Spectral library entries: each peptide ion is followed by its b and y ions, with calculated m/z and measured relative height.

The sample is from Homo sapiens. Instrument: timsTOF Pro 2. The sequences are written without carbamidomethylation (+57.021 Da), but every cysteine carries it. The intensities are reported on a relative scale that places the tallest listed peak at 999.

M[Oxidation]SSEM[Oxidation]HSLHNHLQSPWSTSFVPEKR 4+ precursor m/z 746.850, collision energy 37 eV
265.158 (174)[y4 2+] 303.214 (183)[y2] 314.692 (429)[y5 2+]
482.267 (440)[y8 2+] 525.783 (363)[y9 2+] 529.309 (999)[y4]
628.378 (224)[y5] 718.806 (275)[b12 2+] 735.244 (178)[b6]
775.446 (449)[y6] 826.351 (242)[b14 2+] 862.478 (222)[y7]
899.965 (202)[y15 2+] 963.526 (231)[y8] 1011.433 (290)[b17 2+]
1050.558 (229)[y9] 1072.419 (196)[b9] 1179.007 (244)[b20 2+]

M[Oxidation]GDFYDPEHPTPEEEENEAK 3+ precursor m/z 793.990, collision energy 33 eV
320.091 (318)[b3] 347.193 (318)[y3] 467.159 (576)[b4]
537.733 (600)[y9 2+] 554.706 (306)[b9 2+] 590.278 (375)[y5]
630.223 (396)[b5] 636.783 (378)[y11 2+] 653.756 (765)[b11 2+]
719.321 (441)[y6] 745.250 (474)[b6] 769.834 (309)[y13 2+]
818.360 (897)[y14 2+] 848.363 (393)[y7] 875.874 (327)[y15 2+]
957.405 (999)[y16 2+] 971.345 (267)[b8] 1030.940 (33)[y17 2+]
1074.459 (249)[y9] 1088.453 (318)[y18 2+] 1108.404 (300)[b9]
1116.964 (540)[y19 2+] 1117.429 (363)[b19 2+] 1272.559 (186)[y11]

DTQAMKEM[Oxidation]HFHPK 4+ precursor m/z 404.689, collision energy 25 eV
244.166 (802)[y2] 381.224 (656)[y3] 416.178 (812)[b4]
471.219 (807)[y7 2+] 528.293 (666)[y4] 535.266 (772)[y8 2+]
600.786 (787)[y9 2+] 636.305 (999)[y10 2+]

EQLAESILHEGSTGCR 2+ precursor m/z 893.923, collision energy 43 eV
371.193 (809)[b3] 571.272 (478)[b5] 580.251 (912)[y5]
637.272 (999)[y6] 766.315 (527)[y7] 903.374 (695)[y8]
1016.458 (472)[y9] 1021.531 (478)[b9] 1416.654 (640)[y13]

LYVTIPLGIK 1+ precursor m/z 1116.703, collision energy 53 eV
277.155 (188)[b2] 317.218 (326)[y3] 376.223 (383)[b3]
477.271 (279)[b4] 527.355 (999)[y5] 590.355 (246)[b5]
640.439 (178)[y6] 741.487 (199)[y7] 970.597 (195)[b9]

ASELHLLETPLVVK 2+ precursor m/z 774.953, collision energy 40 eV
288.119 (467)[b3] 345.250 (661)[y3] 401.203 (623)[b4]
458.334 (140)[y4] 538.262 (771)[b5] 555.386 (448)[y5]
651.346 (999)[b6] 656.434 (304)[y6] 764.430 (597)[b7]
785.477 (144)[y7] 893.473 (669)[b8] 898.561 (285)[y8]
994.520 (422)[b9] 1011.645 (384)[y9] 1148.704 (186)[y10]
1204.657 (315)[b11] 1303.726 (289)[b12] 1402.794 (266)[b13]

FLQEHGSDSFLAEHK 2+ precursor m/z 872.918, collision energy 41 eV
413.214 (999)[y3] 518.261 (956)[b4] 655.320 (608)[b5]
831.436 (695)[y7] 914.400 (442)[b8] 1090.516 (739)[y10]
1332.622 (507)[b12] 1356.618 (449)[y12] 1461.664 (456)[b13]

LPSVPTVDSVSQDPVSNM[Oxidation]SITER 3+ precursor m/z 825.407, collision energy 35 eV
304.162 (80)[y2] 397.245 (483)[b4] 405.209 (603)[y3]
433.705 (501)[y7 2+] 477.221 (904)[y8 2+] 518.293 (341)[y4]
526.756 (618)[y9 2+] 575.282 (999)[y10 2+] 595.345 (505)[b6]
605.325 (574)[y5] 632.796 (563)[y11 2+] 694.413 (578)[b7]
696.825 (708)[y12 2+] 740.341 (538)[y13 2+] 752.361 (599)[y6]
809.440 (403)[b8] 866.404 (625)[y7] 896.472 (182)[b9]
953.436 (472)[y8] 990.963 (330)[y18 2+] 995.541 (440)[b10]
1039.489 (436)[y19 2+] 1052.504 (320)[y9] 1082.573 (196)[b11]
1132.539 (363)[y21 2+] 1149.557 (98)[y10] 1210.631 (425)[b12]
1264.584 (436)[y11] 1325.658 (164)[b13] 1392.642 (349)[y12]

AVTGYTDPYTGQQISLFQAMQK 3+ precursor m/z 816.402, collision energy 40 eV
476.750 (999)[y8 2+] 477.249 (788)[y4] 492.245 (956)[b5]
605.308 (428)[y5] 752.376 (899)[y6] 865.460 (744)[y7]
952.492 (825)[y8] 968.436 (168)[b9] 1065.576 (149)[y9]

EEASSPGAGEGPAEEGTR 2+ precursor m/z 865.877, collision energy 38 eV
330.130 (950)[b3] 333.188 (999)[y3] 504.194 (837)[b5]
658.268 (936)[b7] 662.310 (725)[y6] 816.385 (598)[y8]
1002.449 (598)[y10] 1140.480 (84)[b13] 1227.560 (401)[y13]
1314.592 (394)[y14]

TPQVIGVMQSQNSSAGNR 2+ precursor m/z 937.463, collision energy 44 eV
327.166 (437)[b3] 346.183 (501)[y3] 417.220 (376)[y4]
426.235 (999)[b4] 504.252 (577)[y5] 539.319 (799)[b5]
591.284 (412)[y6] 596.340 (644)[b6] 695.409 (372)[b7]
705.327 (476)[y7] 826.449 (548)[b8] 833.386 (351)[y8]
920.418 (408)[y9] 954.508 (240)[b9] 1048.477 (236)[y10]
1169.598 (405)[b11] 1179.517 (319)[y11] 1335.607 (834)[y13]
1370.673 (412)[b13] 1448.691 (211)[y14]